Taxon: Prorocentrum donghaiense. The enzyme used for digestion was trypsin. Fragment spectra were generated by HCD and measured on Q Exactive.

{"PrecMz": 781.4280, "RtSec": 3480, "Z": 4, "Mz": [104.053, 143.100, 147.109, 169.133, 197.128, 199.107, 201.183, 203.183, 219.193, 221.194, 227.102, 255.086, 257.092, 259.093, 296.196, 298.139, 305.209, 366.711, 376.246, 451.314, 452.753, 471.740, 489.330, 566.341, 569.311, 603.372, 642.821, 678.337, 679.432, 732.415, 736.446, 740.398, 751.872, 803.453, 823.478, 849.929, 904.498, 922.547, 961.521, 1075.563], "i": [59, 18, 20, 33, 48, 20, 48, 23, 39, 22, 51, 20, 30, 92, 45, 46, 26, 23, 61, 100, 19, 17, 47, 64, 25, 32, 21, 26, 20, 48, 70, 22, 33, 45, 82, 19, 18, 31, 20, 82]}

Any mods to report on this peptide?
Yes, namely an iTRAQ 8-plex tag on the N-terminus and an iTRAQ 8-plex tag on K25.

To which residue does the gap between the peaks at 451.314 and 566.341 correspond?
Between the peaks lies a gap of 115.027, matching aspartate (D), for which the residue mass is 115.027.

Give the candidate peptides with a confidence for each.
[iTRAQ8plex]-AINEATGNPEAFPVVMAALVSGIDK[iTRAQ8plex] [high, 99%]

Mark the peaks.
Imm-M (104.05), int. PV-CO (169.13), int. PV (197.13), int. PE-CO (199.11), int. PE (227.10), int. PVV (296.20), int. PEA (298.14), tag ion (305.21), b_1 (376.25), y_1 (451.31), b_2 (489.33), y_2 (566.34), int. PVVMAA (569.31), b_3 (603.37), y_3 (679.43), b_4 (732.42), y_4 (736.45), b_5 (803.45), y_5 (823.48), b_6 (904.50), y_6 (922.55), b_7 (961.52), b_8 (1075.56)

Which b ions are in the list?
b1, b2, b3, b4, b5, b6, b7 and b8.